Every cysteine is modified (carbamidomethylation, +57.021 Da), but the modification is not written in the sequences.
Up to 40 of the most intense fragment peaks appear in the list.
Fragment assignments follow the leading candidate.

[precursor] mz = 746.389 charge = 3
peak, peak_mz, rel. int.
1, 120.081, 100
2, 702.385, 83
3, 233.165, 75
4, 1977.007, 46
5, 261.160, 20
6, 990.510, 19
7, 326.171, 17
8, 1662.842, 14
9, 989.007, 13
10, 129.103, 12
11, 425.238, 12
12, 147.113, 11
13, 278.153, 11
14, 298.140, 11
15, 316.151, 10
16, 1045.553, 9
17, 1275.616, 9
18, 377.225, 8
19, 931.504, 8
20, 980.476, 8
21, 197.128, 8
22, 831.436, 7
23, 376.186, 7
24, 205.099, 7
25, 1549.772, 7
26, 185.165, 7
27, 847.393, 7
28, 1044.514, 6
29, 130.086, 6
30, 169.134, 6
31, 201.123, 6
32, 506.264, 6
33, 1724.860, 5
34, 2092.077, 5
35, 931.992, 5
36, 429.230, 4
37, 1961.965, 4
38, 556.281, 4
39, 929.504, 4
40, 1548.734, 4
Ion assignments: 147.113 y1 +K; 278.153 y2 +M; 377.225 y3 +V; 506.264 y4 +E; 702.385 y6 +PV; 929.504 y8 +NI; 831.436 y14^2; 931.504 y16^2 +SL; 1977.007 y17 +D; 989.007 y17^2; 1045.553 y18^2 +L; 261.160 b2 +FL; 376.186 b3 +D; 129.103 y1-H2O; 130.086 y1-NH3; 980.476 y17-NH3^2; 233.165 a2; 169.134 internal PV-CO; 197.128 internal PV; 201.123 internal SL; 298.140 internal LDS-H2O; 316.151 internal LDS; 326.171 internal PVE; 425.238 internal PVEV; 556.281 internal PVEVM; 120.081 F immonium
Assignment: FLDSLLNFDKDNIPVEVMK
Conf.: 99%
Modified residues: none
Calculated mass: 2236.1450 Da
Intensity explained: 83%
Bond coverage: 10 of 18
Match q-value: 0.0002
Taxon: Drosophila melanogaster
Stretches of unproven order: S4-L5, L6-D11, N12-I13, P14-V15

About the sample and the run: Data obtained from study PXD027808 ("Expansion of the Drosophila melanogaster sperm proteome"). Organism of origin: Drosophila melanogaster. Experimental condition: strain: w1118; material: sperm from seminal vesicles; time: 7 days old; medium: cornmeal medium. Peptides were produced with trypsin as the protease. Instrument used: Q Exactive.